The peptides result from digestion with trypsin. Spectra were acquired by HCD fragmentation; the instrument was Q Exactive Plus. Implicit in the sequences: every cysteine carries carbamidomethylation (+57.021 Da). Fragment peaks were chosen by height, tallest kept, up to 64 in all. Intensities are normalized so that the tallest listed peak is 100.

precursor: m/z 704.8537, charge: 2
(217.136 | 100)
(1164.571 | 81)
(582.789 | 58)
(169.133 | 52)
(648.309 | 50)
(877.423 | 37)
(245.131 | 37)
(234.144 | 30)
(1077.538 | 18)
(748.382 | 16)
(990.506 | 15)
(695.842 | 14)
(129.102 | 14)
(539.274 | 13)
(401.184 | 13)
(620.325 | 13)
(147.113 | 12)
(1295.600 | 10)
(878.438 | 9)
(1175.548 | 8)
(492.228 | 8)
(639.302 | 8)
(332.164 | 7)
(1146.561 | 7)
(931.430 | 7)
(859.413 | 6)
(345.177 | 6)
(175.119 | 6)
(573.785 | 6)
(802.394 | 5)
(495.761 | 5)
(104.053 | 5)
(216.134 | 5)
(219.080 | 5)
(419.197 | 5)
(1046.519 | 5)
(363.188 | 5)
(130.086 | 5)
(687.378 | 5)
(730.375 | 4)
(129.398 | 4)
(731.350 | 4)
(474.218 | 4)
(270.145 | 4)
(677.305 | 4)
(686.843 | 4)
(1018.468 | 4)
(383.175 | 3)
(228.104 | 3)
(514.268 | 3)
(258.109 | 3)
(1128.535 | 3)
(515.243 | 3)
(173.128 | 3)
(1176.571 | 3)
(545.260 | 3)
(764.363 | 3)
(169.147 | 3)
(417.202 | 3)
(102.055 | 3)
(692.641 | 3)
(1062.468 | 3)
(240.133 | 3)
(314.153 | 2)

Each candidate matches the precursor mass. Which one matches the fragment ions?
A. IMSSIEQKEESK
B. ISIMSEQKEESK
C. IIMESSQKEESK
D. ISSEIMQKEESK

A
Looking at matched b and y ions, we get 20 for A, 11 for B, 10 for C and 11 for D.

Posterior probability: 0.99
Labelled peaks:
147.113,y(1)
234.144,y(2)
363.188,y(3)
492.228,y(4)
620.325,y(5)
748.382,y(6)
877.423,y(7)
990.506,y(8)
495.761,y(8)²⁺
1077.538,y(9)
539.274,y(9)²⁺
1164.571,y(10)
582.789,y(10)²⁺
1295.600,y(11)
648.309,y(11)²⁺
245.131,b(2)
332.164,b(3)
419.197,b(4)
1046.519,b(9)
1175.548,b(10)
129.102,y(1)-H2O
130.086,y(1)-NH3
216.134,y(2)-H2O
345.177,y(3)-H2O
474.218,y(4)-H2O
730.375,y(6)-H2O
731.350,y(6)-NH3
859.413,y(7)-H2O
1146.561,y(10)-H2O
573.785,y(10)-H2O²⁺
639.302,y(11)-H2O²⁺
314.153,b(3)-H2O
401.184,b(4)-H2O
514.268,b(5)-H2O
515.243,b(9)-NH3²⁺
217.136,a(2)
695.842,precursor-H2O²⁺
219.080,MS internal
258.109,EQ internal
102.055,E immonium
104.053,M immonium